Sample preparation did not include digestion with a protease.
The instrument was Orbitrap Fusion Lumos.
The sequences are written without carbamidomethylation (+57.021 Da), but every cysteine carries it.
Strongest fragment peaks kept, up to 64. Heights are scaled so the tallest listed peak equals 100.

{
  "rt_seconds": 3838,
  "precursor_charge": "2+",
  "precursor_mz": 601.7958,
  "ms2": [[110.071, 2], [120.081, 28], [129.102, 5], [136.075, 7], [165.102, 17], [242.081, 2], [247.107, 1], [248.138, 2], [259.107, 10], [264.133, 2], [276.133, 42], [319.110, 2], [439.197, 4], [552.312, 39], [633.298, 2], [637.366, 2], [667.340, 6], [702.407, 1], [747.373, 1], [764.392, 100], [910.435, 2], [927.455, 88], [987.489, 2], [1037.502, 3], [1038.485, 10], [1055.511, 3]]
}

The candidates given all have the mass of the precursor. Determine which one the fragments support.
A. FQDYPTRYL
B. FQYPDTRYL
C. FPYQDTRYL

B fits best. How many b and y ions match? 4 for A, 7 for B and 3 for C.

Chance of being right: 0.99
Ions assigned: 764.39: y(6) | 927.46: y(7) | 276.13: b(2) | 552.31: y(4) | 120.08: immonium F | 259.11: b(2)-NH3 | 1038.49: y(8)-NH3 | 136.08: immonium Y | 667.34: y(5) | 439.20: b(3) | 1037.50: y(8)-H2O | 1055.51: y(8) | 633.30: internal PDTRY | 248.14: a(2) | 910.44: y(7)-NH3